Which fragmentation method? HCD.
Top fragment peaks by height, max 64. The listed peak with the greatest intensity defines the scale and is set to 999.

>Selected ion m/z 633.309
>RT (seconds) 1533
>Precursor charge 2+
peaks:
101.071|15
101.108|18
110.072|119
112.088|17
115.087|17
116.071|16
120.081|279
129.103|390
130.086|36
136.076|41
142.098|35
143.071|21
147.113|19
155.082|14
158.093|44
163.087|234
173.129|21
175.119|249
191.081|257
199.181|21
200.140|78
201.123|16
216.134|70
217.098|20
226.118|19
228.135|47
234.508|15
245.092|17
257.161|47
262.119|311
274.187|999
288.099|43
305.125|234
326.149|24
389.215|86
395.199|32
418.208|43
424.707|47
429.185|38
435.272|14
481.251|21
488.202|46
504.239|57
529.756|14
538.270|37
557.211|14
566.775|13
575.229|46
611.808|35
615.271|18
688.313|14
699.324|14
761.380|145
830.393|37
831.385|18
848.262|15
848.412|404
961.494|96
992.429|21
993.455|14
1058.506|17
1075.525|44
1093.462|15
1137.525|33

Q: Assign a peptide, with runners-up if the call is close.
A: [Carbamyl]-FNLSKEDDVR
Reliability: almost certain, 99%
Alternatives: none found

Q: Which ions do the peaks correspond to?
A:
y2 274.187
y7 848.412
immonium F 120.081
b1 191.081
y1 175.119
a1 163.087
b2 305.125
y6 761.380
y8 961.494
y3 389.215
int(NL-CO) 200.140
int(SK) 216.134
y4 504.239
y2-NH3 257.161
y7++ 424.707
int(NL) 228.135
b8-NH3++ 488.202
y1-NH3 158.093
b2-NH3 288.099
b3 418.208
y9++ 538.270
y7-H2O 830.393
int(LS-CO) 173.129
y8++ 481.251
b8 992.429
y5-H2O 615.271
y7-NH3 831.385
immonium K 101.108
y9-NH3 1058.506
immonium R-NH3 112.088
int(LS) 201.123
y9-NH3++ 529.756

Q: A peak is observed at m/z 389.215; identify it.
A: The peak at m/z 389.215 is the ion y3, which here means the last 3 residues (DVR), charge 1+.

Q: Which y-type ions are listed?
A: y1, y2, y3, y4, y6, y7, y8 and y9.

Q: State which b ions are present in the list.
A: b1, b2, b3 and b8.